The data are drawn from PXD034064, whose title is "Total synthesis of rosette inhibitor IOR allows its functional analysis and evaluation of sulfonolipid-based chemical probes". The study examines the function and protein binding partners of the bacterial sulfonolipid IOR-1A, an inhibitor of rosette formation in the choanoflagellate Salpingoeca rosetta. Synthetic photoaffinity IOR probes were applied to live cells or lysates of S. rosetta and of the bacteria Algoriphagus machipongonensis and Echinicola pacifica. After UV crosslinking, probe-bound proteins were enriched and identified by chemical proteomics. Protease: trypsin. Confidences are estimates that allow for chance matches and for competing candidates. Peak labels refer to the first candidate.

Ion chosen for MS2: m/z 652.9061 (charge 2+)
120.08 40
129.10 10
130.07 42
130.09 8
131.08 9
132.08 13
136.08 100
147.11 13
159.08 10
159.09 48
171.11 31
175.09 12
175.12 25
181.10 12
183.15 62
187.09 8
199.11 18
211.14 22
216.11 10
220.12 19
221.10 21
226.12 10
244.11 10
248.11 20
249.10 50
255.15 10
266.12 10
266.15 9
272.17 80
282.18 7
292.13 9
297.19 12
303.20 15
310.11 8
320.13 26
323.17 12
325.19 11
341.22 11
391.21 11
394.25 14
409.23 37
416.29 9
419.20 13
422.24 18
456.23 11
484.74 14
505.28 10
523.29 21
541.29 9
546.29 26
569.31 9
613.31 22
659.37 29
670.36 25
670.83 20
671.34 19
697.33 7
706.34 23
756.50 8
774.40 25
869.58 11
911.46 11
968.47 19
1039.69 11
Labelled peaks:
129.10  y(1)-H2O
130.09  y(1)-NH3
147.11  y(1)
248.11  b(2)-H2O
249.10  b(2)-NH3
266.12  b(2)
303.20  y(3)
320.13  b(3)-NH3
416.29  y(4)
419.20  b(4)-NH3
756.50  y(7)
869.58  y(8)
1039.69  y(10)
Call: QHAVLINLLGVK, probability 0.99
Mods: none; Molecular formula: C60H105N17O15; Monoisotopic mass: 1303.7976 Da; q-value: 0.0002; From protein: Elongation factor 1 alpha long form (PTSG_02256, F2U1N5); Organism: Salpingoeca rosetta; Neutral mass: 1303.798 Da; Residues whose order the peaks leave open: Q1-H2, A3-V4, I6-L8, G10-V11